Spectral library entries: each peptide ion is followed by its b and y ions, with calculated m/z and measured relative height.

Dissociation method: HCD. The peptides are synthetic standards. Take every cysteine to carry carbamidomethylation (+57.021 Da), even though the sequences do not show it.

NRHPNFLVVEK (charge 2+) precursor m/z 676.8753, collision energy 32
147.113 = 76 = y1
276.155 = 30 = y2
375.224 = 38 = y3
383.691 = 63 = b6++
408.210 = 22 = b3
440.233 = 100 = b7++
474.292 = 16 = y4
489.767 = 87 = b8++
539.301 = 11 = b9++
766.374 = 10 = b6
848.488 = 10 = y7
879.458 = 22 = b7
978.527 = 47 = b8
1077.595 = 36 = b9
1082.599 = 14 = y9
1206.638 = 21 = b10

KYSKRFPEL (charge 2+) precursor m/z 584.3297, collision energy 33
132.102 = 4 = y1
292.166 = 6 = b2
358.197 = 9 = y3
438.751 = 5 = y7++
454.261 = 5 = b7++
518.782 = 12 = b8++
520.282 = 12 = y8++
661.367 = 8 = y5
663.394 = 4 = b5
789.462 = 15 = y6
810.462 = 6 = b6
876.494 = 100 = y7
1039.557 = 80 = y8

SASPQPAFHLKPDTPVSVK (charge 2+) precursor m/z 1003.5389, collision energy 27
147.113 = 6 = y1
333.213 = 30 = y3
471.220 = 19 = b5
529.334 = 33 = y5
630.382 = 60 = y6
768.433 = 70 = y14++
842.462 = 59 = y8
880.988 = 100 = y16++
923.437 = 21 = b9
924.504 = 49 = y17++
930.486 = 17 = b18++
970.557 = 19 = y9
1036.521 = 36 = b10
1164.616 = 31 = b11
1220.700 = 29 = y11
1376.696 = 36 = b13
1535.858 = 24 = y14